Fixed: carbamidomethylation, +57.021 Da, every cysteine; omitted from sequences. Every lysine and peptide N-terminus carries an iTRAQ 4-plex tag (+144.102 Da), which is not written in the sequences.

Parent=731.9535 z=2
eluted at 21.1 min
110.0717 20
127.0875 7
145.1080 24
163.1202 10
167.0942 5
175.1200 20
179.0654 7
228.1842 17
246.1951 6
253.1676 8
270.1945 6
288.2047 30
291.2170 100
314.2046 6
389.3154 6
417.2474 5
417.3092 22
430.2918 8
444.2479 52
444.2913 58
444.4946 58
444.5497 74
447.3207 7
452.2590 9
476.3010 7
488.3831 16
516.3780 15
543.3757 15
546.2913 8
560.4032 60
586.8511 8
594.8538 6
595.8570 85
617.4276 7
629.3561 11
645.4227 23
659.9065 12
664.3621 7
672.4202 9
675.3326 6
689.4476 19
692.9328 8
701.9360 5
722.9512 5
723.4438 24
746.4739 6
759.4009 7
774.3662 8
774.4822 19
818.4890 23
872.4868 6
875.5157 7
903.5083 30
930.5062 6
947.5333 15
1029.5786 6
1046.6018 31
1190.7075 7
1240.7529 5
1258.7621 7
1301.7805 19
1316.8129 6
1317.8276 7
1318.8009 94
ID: KVEEELRK
Estimated confidence: near certain, 99%
Alternative assignments: n/a
Modifications: only the fixed ones | Calculated monoisotopic mass: 1461.8880 Da | Precursor mass error: +3.0 ppm | Bond coverage: 7 of 7 | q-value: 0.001 | From protein: General transcription factor 3C polypeptide 5 (GTF3C5, Q9Y5Q8) | Position in protein: 249-256 | Species: Homo sapiens | Neutral mass: 1461.892 Da
Peak assignments:
m/z 145.1080: whole tag
m/z 291.2170: y1
m/z 389.3154: a1
m/z 417.3092: b1
m/z 430.2918: y2-NH3
m/z 447.3207: y2
m/z 452.2590: b5^2
m/z 488.3831: a2
m/z 516.3780: b2
m/z 543.3757: y3-NH3
m/z 560.4032: y3
m/z 586.8511: b7^2
m/z 617.4276: a3
m/z 645.4227: b3
m/z 672.4202: y4-NH3
m/z 689.4476: y4
m/z 722.9512: p-H2O^2
m/z 723.4438: p-NH3^2
m/z 818.4890: y5
m/z 875.5157: a5
m/z 903.5083: b5
m/z 930.5062: y6-NH3
m/z 947.5333: y6
m/z 1029.5786: y7-NH3
m/z 1046.6018: y7

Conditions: The sample under study is from Homo sapiens. The sample: strain: HCT116; material: cells; health: colorectal cancer; itraq mix: metastatic clone (116, 117) vs non-metastatic parent clone (114, 115). For digestion, trypsin was used. For these measurements the instrument was LTQ Orbitrap Velos.